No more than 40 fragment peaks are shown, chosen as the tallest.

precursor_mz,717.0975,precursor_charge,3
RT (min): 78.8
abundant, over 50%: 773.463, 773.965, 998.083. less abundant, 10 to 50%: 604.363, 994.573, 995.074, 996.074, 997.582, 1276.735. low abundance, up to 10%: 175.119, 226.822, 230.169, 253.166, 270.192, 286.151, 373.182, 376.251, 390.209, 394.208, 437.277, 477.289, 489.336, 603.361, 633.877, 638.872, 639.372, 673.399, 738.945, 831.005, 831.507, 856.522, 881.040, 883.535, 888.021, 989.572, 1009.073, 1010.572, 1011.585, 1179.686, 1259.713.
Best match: [TMTpro]-ALDIRPPAQPLALVSGAR [secure]
Modifications: a TMTpro tag on the N-terminus
Calculated monoisotopic mass: 2148.2704 Da
Precursor mass error: +0.1 ppm
Share of listed intensity explained: 65%
Bond coverage: 11 of 17
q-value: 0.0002
Measured neutral mass: 2148.271 Da
Ions assigned: 175.119 = y1+, 270.192 = internal IR, 286.151 = y3-NH3+, 373.182 = y4-NH3+, 376.251 = b1+, 390.209 = y4+, 394.208 = internal PPAQ, 437.277 = b5++, 477.289 = b6-NH3++, 489.336 = b2+, 604.363 = b3+, 633.877 = b9++, 638.872 = y13++, 639.372 = y13++ iso1, 673.399 = y7+, 738.945 = b11++, 773.463 = y15++, 773.965 = y15++ iso1, 831.005 = b13++, 831.507 = b13++ iso1, 856.522 = b5-NH3+, 883.535 = y9+, 994.573 = y10-NH3+, 1011.585 = y10+, 1179.686 = y12+, 1259.713 = y13-NH3+, 1276.735 = y13+

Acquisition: The peptides come from proteins digested with trypsin. Note that the instrument was Orbitrap Fusion Lumos.